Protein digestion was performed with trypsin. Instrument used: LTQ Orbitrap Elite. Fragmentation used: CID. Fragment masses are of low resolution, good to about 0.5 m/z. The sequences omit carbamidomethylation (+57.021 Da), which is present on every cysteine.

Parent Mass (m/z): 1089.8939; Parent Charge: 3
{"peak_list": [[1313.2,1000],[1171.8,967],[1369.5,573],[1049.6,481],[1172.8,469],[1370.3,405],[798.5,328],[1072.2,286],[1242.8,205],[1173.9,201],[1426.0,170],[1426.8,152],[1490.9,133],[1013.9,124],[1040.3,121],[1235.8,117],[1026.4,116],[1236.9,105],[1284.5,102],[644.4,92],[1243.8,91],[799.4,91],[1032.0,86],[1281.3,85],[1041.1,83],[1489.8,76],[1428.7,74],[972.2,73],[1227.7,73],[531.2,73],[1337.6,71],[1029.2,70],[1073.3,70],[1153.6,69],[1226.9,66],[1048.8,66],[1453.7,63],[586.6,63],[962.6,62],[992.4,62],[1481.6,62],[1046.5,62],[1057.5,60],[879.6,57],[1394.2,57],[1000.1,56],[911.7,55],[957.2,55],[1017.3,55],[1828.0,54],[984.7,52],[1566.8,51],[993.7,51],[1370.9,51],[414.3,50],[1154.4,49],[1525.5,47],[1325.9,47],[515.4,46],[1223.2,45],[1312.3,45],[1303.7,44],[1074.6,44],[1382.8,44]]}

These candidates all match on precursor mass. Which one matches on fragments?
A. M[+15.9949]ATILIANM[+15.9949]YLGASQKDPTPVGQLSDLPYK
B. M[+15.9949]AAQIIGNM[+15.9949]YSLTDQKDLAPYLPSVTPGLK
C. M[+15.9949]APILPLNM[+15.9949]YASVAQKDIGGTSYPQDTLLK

Choose B, M[+15.9949]AAQIIGNM[+15.9949]YSLTDQKDLAPYLPSVTPGLK. Matched b and y ions per candidate: 6 for A, 27 for B and 4 for C.

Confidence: confident
Fragment matches: y4 = 414.3, y5 +T = 515.4, y8 +PSV = 798.5, y9 +L = 911.7, y10 +Y = 1074.6, y11 +P = 1171.8, y11^2 = 586.6, y12 +A = 1242.8, y18^2 = 972.2, y20^2 +SL = 1072.2, y24^2 = 1313.2, y25^2 +I = 1369.5, y26^2 +I = 1426.0, y27^2 +Q = 1489.8, y28^2 +A = 1525.5, b5 = 531.2, b6 +I = 644.4, b9 +GNM[+15.9949] = 962.6, b17^2 = 957.2, b18^2 +L = 1013.9, b22^2 = 1235.8, y24-H2O^2 = 1303.7, b19-H2O^2 = 1040.3, b22-H2O^2 = 1226.9, y23^2 or b23^2 = 1284.5, y8 iso1 = 799.4, y11 iso1 = 1172.8, y12 iso1 = 1243.8